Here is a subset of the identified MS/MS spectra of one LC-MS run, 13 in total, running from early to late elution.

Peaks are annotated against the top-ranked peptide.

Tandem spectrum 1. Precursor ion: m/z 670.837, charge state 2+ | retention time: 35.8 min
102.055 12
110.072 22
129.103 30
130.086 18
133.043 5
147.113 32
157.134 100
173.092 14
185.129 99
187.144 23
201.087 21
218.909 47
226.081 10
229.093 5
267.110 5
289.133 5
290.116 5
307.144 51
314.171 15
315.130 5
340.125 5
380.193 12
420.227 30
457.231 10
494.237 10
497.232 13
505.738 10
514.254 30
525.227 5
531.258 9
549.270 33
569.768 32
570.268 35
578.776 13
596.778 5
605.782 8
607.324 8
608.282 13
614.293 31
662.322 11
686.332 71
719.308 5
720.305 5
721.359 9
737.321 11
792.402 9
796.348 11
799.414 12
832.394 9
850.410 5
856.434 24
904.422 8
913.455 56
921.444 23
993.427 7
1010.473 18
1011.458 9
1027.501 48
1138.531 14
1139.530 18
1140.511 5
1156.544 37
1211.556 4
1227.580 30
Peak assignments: y1 +K 147.11 | y2 +C[Carbamidomethyl] 307.14 | y3 +L 420.23 | y4 +E 549.27 | y5 +H 686.33 | y6 +I 799.41 | y7 +G 856.43 | y8 +G 913.46 | y8++ 457.23 | y9 +N 1027.50 | y9++ 514.25 | y10 +E 1156.54 | y10++ 578.78 | y11 +A 1227.58 | y11++ 614.29 | b2 +IA 185.13 | b3 +E 314.17 | b8 792.40 | b9 +E 921.44 | y1-H2O 129.10 | y1-NH3 130.09 | y2-H2O 289.13 | y2-NH3 290.12 | y4-H2O 531.26 | y9-NH3 1010.47 | y9-NH3++ 505.74 | y10-H2O 1138.53 | y10-H2O++ 569.77 | y10-NH3++ 570.27 | y11-NH3++ 605.78 | b6-NH3 525.23 | b9-NH3 904.42 | a2 157.13 | p-NH3++ 662.32 | internal AE-CO 173.09 | internal AE 201.09 | internal NGG 229.09 | internal HE 267.11 | internal AEN 315.13 | internal IHE 380.19 | Imm-E 102.06 | Imm-H 110.07 | Imm-C(cam) 133.04 | y10-H2O isotope 1139.53
Putative peptide: IAENGGIHELC[Carbamidomethyl]K (confident)
Matched intensity: 84%; Order not shown by the fragments: none

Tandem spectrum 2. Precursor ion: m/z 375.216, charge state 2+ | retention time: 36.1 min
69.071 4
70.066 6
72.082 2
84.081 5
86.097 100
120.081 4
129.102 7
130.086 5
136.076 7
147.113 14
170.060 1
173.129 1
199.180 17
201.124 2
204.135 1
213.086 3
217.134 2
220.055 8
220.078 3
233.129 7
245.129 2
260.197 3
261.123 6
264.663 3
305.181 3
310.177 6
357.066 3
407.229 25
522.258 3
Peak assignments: y1 +K 147.11 | y2 +G 204.14 | y3 +T 305.18 | b2 +IS 201.12 | y1-H2O 129.10 | y1-NH3 130.09 | a2 173.13 | Imm-K-NH3 84.08 | Imm-L/I 86.10
Putative peptide: ISMLTGK (probable)
Matched intensity: 54%; Order not shown by the fragments: I1-S2, M3-L4

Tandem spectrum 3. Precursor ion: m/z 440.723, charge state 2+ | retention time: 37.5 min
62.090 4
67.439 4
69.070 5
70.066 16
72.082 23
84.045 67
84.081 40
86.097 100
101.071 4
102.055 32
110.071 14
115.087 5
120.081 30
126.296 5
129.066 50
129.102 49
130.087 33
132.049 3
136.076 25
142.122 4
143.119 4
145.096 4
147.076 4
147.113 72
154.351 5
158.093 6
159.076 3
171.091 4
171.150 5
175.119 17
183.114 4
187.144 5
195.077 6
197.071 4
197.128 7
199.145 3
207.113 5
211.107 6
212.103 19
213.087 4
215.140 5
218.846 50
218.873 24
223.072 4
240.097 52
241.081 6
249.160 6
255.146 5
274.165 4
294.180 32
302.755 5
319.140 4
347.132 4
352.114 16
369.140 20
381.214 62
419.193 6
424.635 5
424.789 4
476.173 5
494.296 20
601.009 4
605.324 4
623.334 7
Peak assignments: y1 +K 147.11 | y2 +F 294.18 | y3 +S 381.21 | y4 +L 494.30 | y5 +E 623.33 | y1-H2O 129.10 | y1-NH3 130.09 | y5-H2O 605.32 | b2-H2O 240.10 | b2-NH3 241.08 | b3-H2O 369.14 | a1 102.06 | Imm-E-H2O 84.05 | Imm-K-NH3 84.08 | Imm-L/I 86.10 | Imm-Q 101.07 | Imm-F 120.08
Putative peptide: EQELSFK (confident)
Matched intensity: 60%; Order not shown by the fragments: E1-Q2

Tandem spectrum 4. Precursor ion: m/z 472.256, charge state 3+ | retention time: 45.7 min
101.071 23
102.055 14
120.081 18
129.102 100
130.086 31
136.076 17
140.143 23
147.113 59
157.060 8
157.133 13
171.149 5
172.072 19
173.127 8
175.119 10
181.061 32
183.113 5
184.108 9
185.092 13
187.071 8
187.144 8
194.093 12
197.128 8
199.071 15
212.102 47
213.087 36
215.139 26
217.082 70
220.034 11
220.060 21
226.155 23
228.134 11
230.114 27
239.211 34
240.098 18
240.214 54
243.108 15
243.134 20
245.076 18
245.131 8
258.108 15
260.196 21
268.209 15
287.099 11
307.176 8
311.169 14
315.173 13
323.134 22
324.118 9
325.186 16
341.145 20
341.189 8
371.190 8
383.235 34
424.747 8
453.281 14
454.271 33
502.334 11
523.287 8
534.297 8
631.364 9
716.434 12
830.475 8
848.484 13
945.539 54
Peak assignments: y1 +K 147.11 | y2 +I 260.20 | y7 848.48 | y7++ 424.75 | y8 +P 945.54 | b2 +DE 245.08 | y1-H2O 129.10 | y1-NH3 130.09 | y7-H2O 830.48 | b3-H2O 324.12 | a2 217.08 | internal PPSIQ 523.29 | Imm-Q 101.07 | Imm-E 102.06 | Imm-Y 136.08
Putative peptide: DEPKPPSIQYIK (probable)
Matched intensity: 35%; Order not shown by the fragments: D1-E2, P3-K4, P6-Y10

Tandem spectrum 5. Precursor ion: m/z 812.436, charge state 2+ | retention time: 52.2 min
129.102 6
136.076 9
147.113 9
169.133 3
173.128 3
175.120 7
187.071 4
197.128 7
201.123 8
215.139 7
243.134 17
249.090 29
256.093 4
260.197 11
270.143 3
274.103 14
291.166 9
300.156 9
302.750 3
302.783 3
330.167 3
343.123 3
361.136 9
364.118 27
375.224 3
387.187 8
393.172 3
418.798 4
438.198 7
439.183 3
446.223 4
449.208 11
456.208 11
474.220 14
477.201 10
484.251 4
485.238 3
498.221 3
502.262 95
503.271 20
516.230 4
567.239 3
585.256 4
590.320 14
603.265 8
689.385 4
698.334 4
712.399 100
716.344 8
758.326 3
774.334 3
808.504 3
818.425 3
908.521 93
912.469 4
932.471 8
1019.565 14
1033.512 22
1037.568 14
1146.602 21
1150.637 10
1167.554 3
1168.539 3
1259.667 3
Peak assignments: y1 +K 147.11 | y3 +SG 291.17 | y5 +PN 502.26 | y7 +PL 712.40 | y9 +PV 908.52 | y10 +E 1037.57 | y11 +L 1150.64 | b2 +LS 201.12 | b5 +SGE 474.22 | b7 +LE 716.34 | b9 +PV 912.47 | y1-H2O 129.10 | y5-H2O 484.25 | y5-NH3 485.24 | b3-H2O 270.14 | b5-H2O 456.21 | b7-H2O 698.33 | a2 173.13 | a5 446.22 | internal PV-CO 169.13 | internal GE 187.07 | internal PV 197.13 | internal EL-CO 215.14 | internal EL 243.13 | internal SGE-H2O 256.09 | internal SGE 274.10 | internal GEL 300.16 | internal SSGE 361.14 | internal SGEL 387.19
Putative peptide: LSSGELEPVPLPNSGK (confident)
Matched intensity: 63%; Order not shown by the fragments: L1-S2, S3-E5, P8-V9, P10-L11, P12-N13, S14-G15
Likely also present: M[Oxidation]TDIITNEVSGADLK, charge 2, m/z 811.90; its peaks: b2 249.09 | y2 260.20 | b3 364.12 | y3 375.22 | b4 477.20 | y7 689.39 | y8 818.43 | y9 932.47 | y10 1033.51 | y11 1146.60

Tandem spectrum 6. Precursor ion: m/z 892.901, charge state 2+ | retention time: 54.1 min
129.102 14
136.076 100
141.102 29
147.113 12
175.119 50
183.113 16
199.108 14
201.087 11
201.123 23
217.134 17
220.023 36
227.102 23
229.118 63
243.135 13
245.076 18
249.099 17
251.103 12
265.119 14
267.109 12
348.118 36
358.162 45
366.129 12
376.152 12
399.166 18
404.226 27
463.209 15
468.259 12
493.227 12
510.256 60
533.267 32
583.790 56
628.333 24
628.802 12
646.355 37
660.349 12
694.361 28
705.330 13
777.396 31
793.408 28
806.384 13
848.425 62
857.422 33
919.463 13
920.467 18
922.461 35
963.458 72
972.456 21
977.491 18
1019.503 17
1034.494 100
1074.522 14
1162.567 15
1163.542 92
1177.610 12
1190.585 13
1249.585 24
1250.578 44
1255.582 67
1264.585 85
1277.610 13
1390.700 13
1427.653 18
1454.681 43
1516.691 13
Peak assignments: y1 +R 175.12 | y3 +TQ 404.23 | y4 +E 533.27 | y5 +I 646.36 | y6 +M 777.40 | y7 +A 848.43 | y8 +D 963.46 | y9 +A 1034.49 | y10 +E 1163.54 | y11 +T 1264.59 | y12 +Y 1427.65 | b2 +LD 229.12 | b3 +E 358.16 | y5-H2O 628.33 | y12-H2O++ 705.33 | a2 201.12 | internal EA 201.09 | internal IE 243.14 | internal DE 245.08 | internal YT 265.12 | Imm-Y 136.08
Putative peptide: LDEYTEADAMIETQR (confident)
Matched intensity: 49%; Order not shown by the fragments: L1-D2, T13-Q14

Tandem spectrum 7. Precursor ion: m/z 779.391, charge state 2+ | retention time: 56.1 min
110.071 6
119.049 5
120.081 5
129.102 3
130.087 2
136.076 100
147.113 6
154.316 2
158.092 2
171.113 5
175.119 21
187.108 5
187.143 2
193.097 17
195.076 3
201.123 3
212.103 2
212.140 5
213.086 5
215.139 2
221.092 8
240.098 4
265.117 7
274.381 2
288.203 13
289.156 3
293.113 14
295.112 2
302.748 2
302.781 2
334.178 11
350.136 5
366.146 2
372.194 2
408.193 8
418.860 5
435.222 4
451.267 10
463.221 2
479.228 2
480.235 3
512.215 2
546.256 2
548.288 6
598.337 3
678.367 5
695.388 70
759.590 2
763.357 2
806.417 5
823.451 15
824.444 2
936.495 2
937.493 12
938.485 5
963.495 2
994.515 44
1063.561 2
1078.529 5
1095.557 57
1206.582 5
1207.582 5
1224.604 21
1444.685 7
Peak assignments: y1 +R 175.12 | y2 +L 288.20 | y3 +Y 451.27 | y4 +F 598.34 | y5 +P 695.39 | y6 +Q 823.45 | y7 +N 937.49 | y8 +G 994.52 | y9 +T 1095.56 | y9++ 548.29 | y10 +E 1224.60 | y12 +GY 1444.69 | b2 +LG 171.11 | b3 +Y 334.18 | b4 +E 463.22 | y1-NH3 158.09 | y5-NH3 678.37 | y6-NH3 806.42 | y9-NH3 1078.53 | y10-H2O 1206.58 | y10-NH3 1207.58 | b5-H2O 546.26 | a4 435.22 | internal GY-CO 193.10 | internal GY 221.09 | internal YE-CO 265.12 | internal YE 293.11 | internal GYE 350.14 | internal PFY 408.19 | Imm-F 120.08 | Imm-Y 136.08
Putative peptide: LGYETGNQPFYLR (confident)
Matched intensity: 83%; Order not shown by the fragments: none

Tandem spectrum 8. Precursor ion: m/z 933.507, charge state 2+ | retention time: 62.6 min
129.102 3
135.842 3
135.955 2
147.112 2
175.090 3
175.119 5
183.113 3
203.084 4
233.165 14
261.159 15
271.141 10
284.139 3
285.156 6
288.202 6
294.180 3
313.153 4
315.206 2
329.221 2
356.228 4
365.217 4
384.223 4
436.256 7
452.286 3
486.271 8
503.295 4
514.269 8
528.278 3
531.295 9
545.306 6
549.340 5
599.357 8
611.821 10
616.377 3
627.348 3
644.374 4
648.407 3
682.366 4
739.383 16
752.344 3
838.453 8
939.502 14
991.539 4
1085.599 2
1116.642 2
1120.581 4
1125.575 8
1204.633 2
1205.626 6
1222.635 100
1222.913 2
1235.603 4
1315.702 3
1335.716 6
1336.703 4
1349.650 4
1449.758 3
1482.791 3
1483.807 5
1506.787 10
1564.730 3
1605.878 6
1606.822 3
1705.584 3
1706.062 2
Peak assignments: y1 +R 175.12 | y2 +L 288.20 | y4 +QE 545.31 | y5 +H 682.37 | y6 +G 739.38 | y7 +V 838.45 | y8 +T 939.50 | y9 +W 1125.58 | y10 +P 1222.64 | y10++ 611.82 | y11 +L 1335.72 | y13 +GN 1506.79 | b2 +IF 261.16 | b5 +VGN 531.30 | b6 +L 644.37 | b13 1449.76 | y4-NH3 528.28 | y10-H2O 1204.63 | b5-NH3 514.27 | b6-NH3 627.35 | a2 233.17 | a5 503.30 | a6 616.38 | internal VGN 271.14 | internal PW 284.14 | internal GNL 285.16 | internal VGNL 384.22
Putative peptide: IFVGNLPWTVGHQELR (confident)
Matched intensity: 68%; Order not shown by the fragments: I1-F2, G4-N5
Likely also present: MATSGANDEDEVVIAAFK, charge 2, m/z 934.44; its peaks: y1 147.11 | b2 203.08 | y2 294.18 | y3 365.22 | y4 436.26 | y5 549.34 | y6 648.41 | y10 1120.58

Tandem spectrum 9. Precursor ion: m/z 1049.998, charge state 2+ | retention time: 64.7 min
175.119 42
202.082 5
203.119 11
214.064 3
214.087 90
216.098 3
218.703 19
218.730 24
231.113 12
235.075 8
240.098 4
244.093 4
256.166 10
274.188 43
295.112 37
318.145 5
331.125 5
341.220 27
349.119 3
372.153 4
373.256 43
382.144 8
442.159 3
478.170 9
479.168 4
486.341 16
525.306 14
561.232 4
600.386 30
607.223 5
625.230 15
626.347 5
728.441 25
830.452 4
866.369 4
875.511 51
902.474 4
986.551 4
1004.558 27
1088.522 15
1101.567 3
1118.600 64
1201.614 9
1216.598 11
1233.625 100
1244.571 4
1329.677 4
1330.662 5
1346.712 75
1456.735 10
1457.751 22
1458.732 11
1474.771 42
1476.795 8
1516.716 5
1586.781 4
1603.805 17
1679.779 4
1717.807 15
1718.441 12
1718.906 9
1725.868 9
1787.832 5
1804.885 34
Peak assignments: y1 +R 175.12 | y2 +V 274.19 | y3 +V 373.26 | y4 +L 486.34 | y5 +N 600.39 | y6 +Q 728.44 | y7 +F 875.51 | y8 +E 1004.56 | y9 +N 1118.60 | y10 +D 1233.63 | y11 +L 1346.71 | y12 +Q 1474.77 | y13 +E 1603.81 | y15 +SN 1804.89 | b2 +FM[Oxidation] 295.11 | b3 +S 382.14 | b5 +NE 625.23 | b7 +QL 866.37 | y8-H2O 986.55 | y9-NH3 1101.57 | y10-NH3 1216.60 | y11-NH3 1329.68 | y12-NH3 1457.75 | y13-NH3 1586.78 | b2-CH4SO 231.11 | b3-CH4SO 318.15 | b5-CH4SO 561.23 | b5-H2O 607.22 | internal SN 202.08 | internal NE-CO 216.10 | internal M[Oxidation]S 235.08 | internal NE 244.09 | internal SNE 331.13 | internal M[Oxidation]SN 349.12 | internal NEQ 372.15
Putative peptide: FM[Oxidation]SNEQLDNEFQNLVVR (confident)
Matched intensity: 69%; Order not shown by the fragments: F1-M2

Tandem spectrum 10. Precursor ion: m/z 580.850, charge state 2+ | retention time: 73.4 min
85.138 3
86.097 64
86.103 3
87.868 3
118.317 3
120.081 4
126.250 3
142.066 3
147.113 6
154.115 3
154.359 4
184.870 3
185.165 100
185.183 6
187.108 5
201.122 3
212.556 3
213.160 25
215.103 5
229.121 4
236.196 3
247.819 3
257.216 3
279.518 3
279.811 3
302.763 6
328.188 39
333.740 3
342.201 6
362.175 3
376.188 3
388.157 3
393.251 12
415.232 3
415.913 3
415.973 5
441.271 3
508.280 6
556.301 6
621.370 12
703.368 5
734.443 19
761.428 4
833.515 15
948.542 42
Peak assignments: y1 +K 147.11 | y3 +FV 393.25 | y4 +D 508.28 | y6 +LL 734.44 | y7 +V 833.52 | y8 +D 948.54 | b2 +VI 213.16 | b3 +D 328.19 | a2 185.17 | internal DV-CO 187.11 | internal DV 215.10 | internal ID 229.12 | internal LLD 342.20 | internal DFV 362.18 | internal LDF 376.19 | internal IDVL 441.27 | Imm-L/I 86.10 | Imm-F 120.08
Putative peptide: VIDVLLDFVK (confident)
Matched intensity: 78%; Order not shown by the fragments: V1-I2, F8-V9

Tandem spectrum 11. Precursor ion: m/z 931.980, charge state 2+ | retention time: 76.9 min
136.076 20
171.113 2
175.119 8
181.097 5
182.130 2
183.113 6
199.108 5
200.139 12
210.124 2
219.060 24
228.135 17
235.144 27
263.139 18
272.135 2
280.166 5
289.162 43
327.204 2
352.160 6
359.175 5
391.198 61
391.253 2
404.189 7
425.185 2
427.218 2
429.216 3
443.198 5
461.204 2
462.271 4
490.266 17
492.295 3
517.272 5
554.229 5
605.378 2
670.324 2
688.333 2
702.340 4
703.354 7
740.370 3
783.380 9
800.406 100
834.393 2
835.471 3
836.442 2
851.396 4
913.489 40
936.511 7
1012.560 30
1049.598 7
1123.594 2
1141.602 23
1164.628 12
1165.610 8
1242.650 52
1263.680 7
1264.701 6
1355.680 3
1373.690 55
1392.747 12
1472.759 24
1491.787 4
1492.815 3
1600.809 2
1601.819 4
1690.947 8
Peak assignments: y1 +R 175.12 | y2 +N 289.16 | y3 +D 404.19 | y4 +L 517.27 | y5 +W 703.35 | y6 +P 800.41 | y7 +L 913.49 | y8 +V 1012.56 | y9 +E 1141.60 | y10 +T 1242.65 | y11 +M 1373.69 | y12 +V 1472.76 | y13 +Q 1600.81 | b2 +YV 263.14 | b3 +Q 391.20 | b4 +V 490.27 | b7 +MTE 851.40 | y2-NH3 272.14 | y6-NH3 783.38 | y9-H2O 1123.59 | y11-H2O 1355.68 | a2 235.14 | a4 462.27 | internal VQ-CO 200.14 | internal VQ 228.14 | internal VQV 327.20 | internal QVM 359.18 | internal VMTE 461.20 | Imm-Y 136.08 | y13 isotope 1601.82
Putative peptide: YVQVMTEVLPWLDNR (confident)
Matched intensity: 78%; Order not shown by the fragments: Y1-V2
Likely also present: GNPTVEVDLTTELGLFR, charge 2, m/z 930.99; its peaks: y4 492.30 | y5 605.38 | y7 835.47 | y8 936.51 | y9 1049.60 | y10 1164.63 | y12 1392.75

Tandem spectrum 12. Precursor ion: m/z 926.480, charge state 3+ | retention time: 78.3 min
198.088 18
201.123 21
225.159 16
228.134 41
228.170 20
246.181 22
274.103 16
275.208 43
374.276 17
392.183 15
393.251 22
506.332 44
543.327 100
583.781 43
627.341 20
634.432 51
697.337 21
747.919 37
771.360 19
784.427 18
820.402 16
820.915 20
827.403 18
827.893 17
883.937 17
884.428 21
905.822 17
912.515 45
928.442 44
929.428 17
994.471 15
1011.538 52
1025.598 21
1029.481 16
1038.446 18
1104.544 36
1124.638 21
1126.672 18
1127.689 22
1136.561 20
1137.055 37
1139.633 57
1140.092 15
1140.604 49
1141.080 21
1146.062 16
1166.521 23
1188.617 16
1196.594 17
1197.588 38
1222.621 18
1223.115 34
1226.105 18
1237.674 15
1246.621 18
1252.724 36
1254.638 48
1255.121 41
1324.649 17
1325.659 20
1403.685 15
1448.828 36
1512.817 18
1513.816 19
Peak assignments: y2 +VK 246.18 | y3 +F 393.25 | y4 +L 506.33 | y6 +YD 784.43 | y8 +NL 1011.54 | y9 +L 1124.64 | y12 +QM[Oxidation]L 1512.82 | b2 +KV 228.17 | b7 627.34 | b10 +GED 928.44 | b11 +T 1029.48 | b12 +H 1166.52 | b12++ 583.78 | b14++ +VQ 697.34 | b16++ +M[Oxidation]L 827.40 | b17++ +L 883.94 | b21++ 1136.56 | y12-H2O++ 747.92 | internal GLG 228.13 | internal LYD 392.18 | b21++ isotope 1137.06 | y12 isotope 1513.82
Putative peptide: KVGLGGDGEDTHVQM[Oxidation]LLNLYDLFVK (probable) or VGLGGDGEDTHVQM[Oxidation]LLNLYDLFVKK (unlikely)
Another sequence also explains some of the peaks.
Matched intensity: 34%; Order not shown by the fragments: K1-V2, G3-D7, G8-D10, M15-L16, N18-L19, Y20-D21, V24-K25

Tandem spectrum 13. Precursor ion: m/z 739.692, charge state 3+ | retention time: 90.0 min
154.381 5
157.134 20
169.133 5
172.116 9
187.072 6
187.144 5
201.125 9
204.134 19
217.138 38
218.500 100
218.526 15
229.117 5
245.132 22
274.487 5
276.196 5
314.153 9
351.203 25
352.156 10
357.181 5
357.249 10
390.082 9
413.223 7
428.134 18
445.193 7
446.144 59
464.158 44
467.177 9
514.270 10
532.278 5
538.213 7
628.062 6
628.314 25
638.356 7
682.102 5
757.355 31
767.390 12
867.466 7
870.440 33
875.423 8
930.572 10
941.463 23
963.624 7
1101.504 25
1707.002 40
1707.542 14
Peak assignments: y2 +GK 204.13 | y3 +F 351.20 | y4 +Y 514.27 | y5 +N 628.31 | y6 +E 757.36 | y7 +I 870.44 | y8 +A 941.46 | y9 +C[Carbamidomethyl] 1101.50 | b2 +ML 245.13 | b5 +SVT 532.28 | b8 +IDD 875.42 | b3-H2O 314.15 | b4-H2O 413.22 | a2 217.14 | internal TIDD 445.19
Putative peptide: MLSVTIDDLQC[Carbamidomethyl]AIENYFGK (confident)
Matched intensity: 38%; Order not shown by the fragments: M1-L2, S3-T5, I6-D8, L9-Q10, G18-K19

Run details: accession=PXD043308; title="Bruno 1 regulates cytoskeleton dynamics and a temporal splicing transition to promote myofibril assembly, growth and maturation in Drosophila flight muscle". Source species: Drosophila melanogaster. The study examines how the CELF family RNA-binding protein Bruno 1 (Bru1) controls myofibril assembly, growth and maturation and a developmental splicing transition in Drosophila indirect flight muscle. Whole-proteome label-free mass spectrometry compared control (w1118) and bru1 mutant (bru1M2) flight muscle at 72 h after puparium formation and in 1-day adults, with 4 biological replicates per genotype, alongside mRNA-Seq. Experimental condition: material: flight muscle. Peptides were produced with trypsin as the protease. Fragmentation was carried out by HCD, with Q Exactive HF as the instrument.